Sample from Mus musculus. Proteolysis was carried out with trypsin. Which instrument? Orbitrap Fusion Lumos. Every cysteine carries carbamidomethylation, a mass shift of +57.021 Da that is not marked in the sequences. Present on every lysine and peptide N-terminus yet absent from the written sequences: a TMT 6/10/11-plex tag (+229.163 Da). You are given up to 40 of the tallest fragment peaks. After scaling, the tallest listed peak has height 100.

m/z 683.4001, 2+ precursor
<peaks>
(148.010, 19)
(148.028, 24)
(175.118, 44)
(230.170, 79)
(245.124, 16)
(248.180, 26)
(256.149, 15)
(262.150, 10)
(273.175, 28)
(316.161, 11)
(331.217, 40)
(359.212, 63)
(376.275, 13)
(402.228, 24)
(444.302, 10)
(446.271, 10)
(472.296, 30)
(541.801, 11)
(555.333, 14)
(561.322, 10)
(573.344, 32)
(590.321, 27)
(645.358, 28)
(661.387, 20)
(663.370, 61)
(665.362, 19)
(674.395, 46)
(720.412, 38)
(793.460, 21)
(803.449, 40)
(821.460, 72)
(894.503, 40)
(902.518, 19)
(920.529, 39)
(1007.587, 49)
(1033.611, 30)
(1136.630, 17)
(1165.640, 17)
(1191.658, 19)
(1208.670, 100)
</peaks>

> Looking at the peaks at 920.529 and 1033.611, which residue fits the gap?
A difference of 113.082 is observed; it matches leucine or isoleucine (L/I), residue mass 113.084.

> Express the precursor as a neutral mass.
1364.786 Da, where the mass equals 2 times (m/z − 1.00728).

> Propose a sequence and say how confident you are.
1) EITFTVLASR (prob. 99%)

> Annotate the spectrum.
mz,ion
175.118,y1
262.150,y2
446.271,y4
273.175,y5 2+
793.460,y7
894.503,y8
1007.587,y9
359.212,b1
472.296,b2
573.344,b3
720.412,b4
821.460,b5
920.529,b6
1033.611,b7
245.124,y2-NH3
316.161,y3-NH3
555.333,b3-H2O
803.449,b5-H2O
902.518,b6-H2O
331.217,a1
444.302,a2
674.395,precursor-H2O 2+
230.170,cleaved tag

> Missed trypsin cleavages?
Zero missed sites.

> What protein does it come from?
Intercellular adhesion molecule 1 (Icam1, P13597), residues 170 to 179.